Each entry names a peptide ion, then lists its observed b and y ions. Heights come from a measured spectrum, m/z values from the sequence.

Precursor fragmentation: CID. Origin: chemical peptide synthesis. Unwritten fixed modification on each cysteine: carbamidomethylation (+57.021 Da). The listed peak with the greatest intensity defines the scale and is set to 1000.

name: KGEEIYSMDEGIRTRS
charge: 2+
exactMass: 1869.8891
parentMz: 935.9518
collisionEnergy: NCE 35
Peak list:
[262.151,6] (y2)
[315.166,17] (b3)
[363.199,52] (y3)
[444.209,39] (b4)
[467.241,21] (y8++)
[519.300,41] (y4)
[527.232,7] (b9++)
[557.293,105] (b5)
[576.277,11] (y10++)
[620.264,13] (b11++)
[632.384,10] (y5)
[657.809,37] (y11++)
[689.405,211] (y6)
[714.351,372] (y12++)
[720.356,134] (b6)
[778.872,362] (y13++)
[805.380,53] (b14++)
[807.388,98] (b7)
[818.448,1000] (y7)
[843.394,145] (y14++)
[871.904,551] (y15++)
[883.431,811] (b15++)
[938.429,35] (b8)

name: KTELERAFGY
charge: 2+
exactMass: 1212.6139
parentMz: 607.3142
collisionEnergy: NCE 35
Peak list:
[182.081,32] (y1)
[230.150,42] (b2)
[239.103,145] (y2)
[301.163,1] (b5++)
[307.158,1] (y5++)
[359.193,44] (b3)
[379.214,7] (b6++)
[386.171,47] (y3)
[414.732,28] (b7++)
[428.222,17] (y7++)
[457.208,19] (y4)
[472.277,37] (b4)
[488.267,376] (b8++)
[492.743,13] (y8++)
[516.777,288] (b9++)
[543.267,17] (y9++)
[601.319,12] (b5)
[613.309,128] (y5)
[742.352,256] (y6)
[757.420,56] (b6)
[828.457,87] (b7)
[855.436,342] (y7)
[975.526,168] (b8)
[984.479,520] (y8)
[1032.547,65] (b9)
[1085.526,1000] (y9)

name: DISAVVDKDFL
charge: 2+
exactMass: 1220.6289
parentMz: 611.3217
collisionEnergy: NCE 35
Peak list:
[229.118,102] (b2)
[279.170,140] (y2)
[316.150,61] (b3)
[319.163,1] (y5++)
[387.187,122] (b4)
[394.197,20] (y3)
[418.232,9] (y7++)
[453.750,3] (y8++)
[472.240,103] (b9++)
[486.256,461] (b5)
[497.266,88] (y9++)
[522.292,97] (y4)
[545.774,695] (b10++)
[553.808,25] (y10++)
[585.324,255] (b6)
[637.319,373] (y5)
[700.351,52] (b7)
[736.388,755] (y6)
[828.446,76] (b8)
[835.456,324] (y7)
[906.493,89] (y8)
[943.473,753] (b9)
[993.525,299] (y9)
[1090.542,1000] (b10)

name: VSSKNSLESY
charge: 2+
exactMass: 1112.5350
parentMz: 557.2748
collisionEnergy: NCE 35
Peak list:
[182.081,315] (y1)
[187.108,86] (b2)
[269.113,667] (y2)
[274.140,7] (b3)
[302.158,5] (b6++)
[398.156,105] (y3)
[402.235,40] (b4)
[420.709,2] (y7++)
[423.222,62] (b8++)
[464.225,23] (y8++)
[466.738,582] (b9++)
[507.741,70] (y9++)
[511.240,68] (y4)
[516.278,70] (b5)
[598.272,18] (y5)
[603.310,69] (b6)
[712.315,75] (y6)
[716.394,364] (b7)
[840.410,32] (y7)
[845.436,1000] (b8)
[927.442,386] (y8)
[932.468,388] (b9)
[1014.474,93] (y9)

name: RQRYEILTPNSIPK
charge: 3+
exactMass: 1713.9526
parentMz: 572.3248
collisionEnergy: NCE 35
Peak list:
[221.138,5] (b3++)
[244.166,304] (y2)
[285.167,3] (b2)
[302.669,5] (b4++)
[328.192,5] (y6++)
[357.250,8] (y3)
[367.191,71] (b5++)
[378.716,5] (y7++)
[423.733,19] (b6++)
[435.258,2] (y8++)
[441.268,6] (b3)
[444.282,10] (y4)
[480.275,16] (b7++)
[530.799,105] (b8++)
[556.322,25] (y10++)
[579.325,5] (b9++)
[604.331,4] (b4)
[636.346,66] (b10++)
[655.377,33] (y6)
[679.862,508] (b11++)
[733.374,11] (b5)
[736.404,1000] (b12++)
[756.425,17] (y7)
[779.933,15] (y13++)
[784.931,13] (b13++)
[846.458,3] (b6)
[869.509,12] (y8)
[959.542,4] (b7)
[982.593,17] (y9)
[1060.590,2] (b8)
[1111.636,1] (y10)
[1157.643,1] (b9)
[1274.699,2] (y11)
[1358.718,1] (b11)

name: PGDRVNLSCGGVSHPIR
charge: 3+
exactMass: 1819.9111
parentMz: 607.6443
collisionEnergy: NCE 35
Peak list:
[175.119,151] (y1)
[261.661,81] (y4++)
[270.108,97] (b3)
[288.203,120] (y2)
[305.177,118] (y5++)
[320.164,29] (b6++)
[383.222,181] (y7++)
[385.256,1000] (y3)
[411.733,240] (y8++)
[420.222,212] (b8++)
[426.210,198] (b4)
[491.748,820] (y9++)
[500.237,816] (b9++)
[522.315,713] (y4)
[525.278,422] (b5)
[528.748,195] (b10++)
[535.264,279] (y10++)
[557.259,539] (b11++)
[639.321,124] (b6)
[648.828,108] (y12++)
[650.309,400] (b13++)
[708.415,221] (y6)
[718.839,692] (b14++)
[752.405,503] (b7)
[765.437,239] (y7)
[767.365,446] (b15++)
[776.412,216] (y14++)
[822.458,815] (y8)
[823.907,570] (b16++)
[833.926,80] (y15++)
[839.437,240] (b8)
[862.436,152] (y16++)
[982.489,366] (y9)
[999.468,698] (b9)
[1056.489,41] (b10)
[1069.521,92] (y10)
[1113.511,107] (b11)
[1212.579,99] (b12)
[1299.611,57] (b13)
[1436.670,9] (b14)

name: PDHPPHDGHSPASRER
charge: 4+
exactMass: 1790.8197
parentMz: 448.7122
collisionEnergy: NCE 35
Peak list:
[175.119,22] (y1)
[213.087,37] (b2)
[239.133,1] (y6+++)
[268.144,3] (y7+++)
[304.162,25] (y2)
[313.830,24] (y8+++)
[330.811,1] (b9+++)
[332.837,107] (y9+++)
[341.159,50] (b6++)
[350.146,101] (b3)
[358.196,24] (y6++)
[359.821,8] (b10+++)
[371.179,91] (y10+++)
[392.172,1] (b11+++)
[398.672,49] (b7++)
[401.712,69] (y7++)
[415.851,15] (b12+++)
[416.866,119] (y11+++)
[427.183,28] (b8++)
[444.862,1] (b13+++)
[449.217,4] (y12+++)
[460.263,1] (y3)
[470.241,43] (y8++)
[481.568,1000] (y13+++)
[495.712,8] (b9++)
[496.896,11] (b14+++)
[498.752,228] (y9++)
[527.254,349] (y14+++)
[539.228,11] (b10++)
[539.910,37] (b15+++)
[544.251,10] (b5)
[547.295,20] (y4)
[556.266,194] (y10++)
[565.596,89] (y15+++)
[618.332,2] (y5)
[624.795,43] (y11++)
[666.789,3] (b13++)
[673.321,55] (y12++)
[681.310,18] (b6)
[715.385,3] (y6)
[721.848,110] (y13++)
[790.377,1] (y14++)
[796.337,17] (b7)
[802.417,3] (y7)
[853.359,1] (b8)

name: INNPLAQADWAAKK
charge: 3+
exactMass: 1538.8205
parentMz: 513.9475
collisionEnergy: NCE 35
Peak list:
[138.108,1] (y2++)
[147.113,1] (y1)
[228.134,187] (b2)
[275.208,3] (y2)
[302.184,36] (y5++)
[342.177,58] (b3)
[346.245,4] (y3)
[359.698,3] (y6++)
[395.216,5] (y7++)
[417.282,8] (y4)
[439.230,6] (b4)
[459.246,14] (y8++)
[494.764,41] (y9++)
[551.306,45] (y10++)
[552.314,14] (b5)
[599.833,619] (y11++)
[603.361,42] (y5)
[623.351,8] (b6)
[656.854,1000] (y12++)
[697.365,12] (b13++)
[713.875,517] (y13++)
[718.388,15] (y6)
[751.410,5] (b7)
[789.425,9] (y7)
[822.447,1] (b8)
[917.484,7] (y8)
[937.474,12] (b9)
[988.521,7] (y9)
[1101.605,1] (y10)
[1198.658,1] (y11)
[1265.627,1] (b12)

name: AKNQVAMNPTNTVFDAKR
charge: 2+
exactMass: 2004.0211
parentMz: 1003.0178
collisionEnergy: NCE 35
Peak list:
[303.214,15] (y2)
[314.182,31] (b3)
[374.251,627] (y3)
[442.241,56] (b4)
[477.745,7] (b9++)
[489.278,160] (y4)
[526.280,15] (y9++)
[528.269,16] (b10++)
[541.309,197] (b5)
[585.290,22] (b11++)
[612.346,287] (b6)
[636.346,405] (y5)
[685.348,4] (b13++)
[732.867,38] (y13++)
[735.415,225] (y6)
[743.387,501] (b7)
[758.882,43] (b14++)
[782.401,64] (y14++)
[836.462,338] (y7)
[846.430,168] (y15++)
[857.430,961] (b8)
[903.452,1000] (y16++)
[915.962,50] (b17++)
[950.505,362] (y8)
[954.483,160] (b9)
[967.499,199] (y17++)